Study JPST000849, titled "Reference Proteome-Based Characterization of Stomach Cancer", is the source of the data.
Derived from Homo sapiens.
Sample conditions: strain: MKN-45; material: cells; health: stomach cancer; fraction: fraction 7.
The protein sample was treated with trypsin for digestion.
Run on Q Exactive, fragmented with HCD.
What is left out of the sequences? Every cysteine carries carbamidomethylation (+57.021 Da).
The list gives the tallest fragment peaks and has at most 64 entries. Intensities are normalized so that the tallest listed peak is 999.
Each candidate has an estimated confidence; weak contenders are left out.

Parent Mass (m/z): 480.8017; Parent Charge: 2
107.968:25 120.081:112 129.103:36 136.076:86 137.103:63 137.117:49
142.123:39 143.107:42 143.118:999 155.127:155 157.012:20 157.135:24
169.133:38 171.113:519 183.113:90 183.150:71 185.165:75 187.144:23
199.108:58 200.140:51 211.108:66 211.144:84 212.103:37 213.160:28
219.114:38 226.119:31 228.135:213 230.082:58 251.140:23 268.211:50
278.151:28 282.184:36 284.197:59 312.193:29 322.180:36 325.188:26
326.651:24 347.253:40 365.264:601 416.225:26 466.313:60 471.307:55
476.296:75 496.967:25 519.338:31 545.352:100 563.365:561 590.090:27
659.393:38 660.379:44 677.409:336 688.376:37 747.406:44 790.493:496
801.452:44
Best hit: AVLNPTPIK(+8) [confident]
Modified residues: a heavy SILAC label on K9 | Formula: C38[13C]6H77N9[15N]2O12 | Calculated mass: 959.5895 Da | Mass error: -0.7 ppm | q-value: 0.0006 | Protein match: Rho-related GTP-binding protein RhoG (RHOG, P84095) | Position in protein: 175-183 | Organism: Homo sapiens | Order not fixed by the main ion series: A1-V2
Assigned peaks:
107.968:25[n/a] 120.081:112[n/a] 129.103:36[n/a] 136.076:86[n/a] 137.103:63[n/a] 137.117:49[y1-H2O]
142.123:39[n/a] 143.107:42[n/a] 143.118:999[a2] 155.127:155[y1] 157.012:20[n/a] 157.135:24[n/a]
169.133:38[n/a] 171.113:519[b2] 183.113:90[n/a] 183.150:71[int(PI-CO)] 185.165:75[int(VL-CO)] 187.144:23[n/a]
199.108:58[int(PT)] 200.140:51[int(LN-CO)] 211.108:66[n/a] 211.144:84[int(PI)] 212.103:37[int(NP)] 213.160:28[int(VL)]
219.114:38[n/a] 226.119:31[n/a] 228.135:213[int(LN)] 230.082:58[n/a] 251.140:23[n/a] 268.211:50[y2]
278.151:28[n/a] 282.184:36[y5^2] 284.197:59[b3] 312.193:29[int(TPI)] 322.180:36[n/a] 325.188:26[int(LNP)]
326.651:24[n/a] 347.253:40[y3-H2O] 365.264:601[y3] 416.225:26[n/a] 466.313:60[y4] 471.307:55[n/a]
476.296:75[n/a] 496.967:25[n/a] 519.338:31[n/a] 545.352:100[y5-H2O] 563.365:561[y5] 590.090:27[n/a]
659.393:38[y6-H2O] 660.379:44[y6-NH3] 677.409:336[y6] 688.376:37[n/a] 747.406:44[n/a] 790.493:496[y7]
801.452:44[n/a]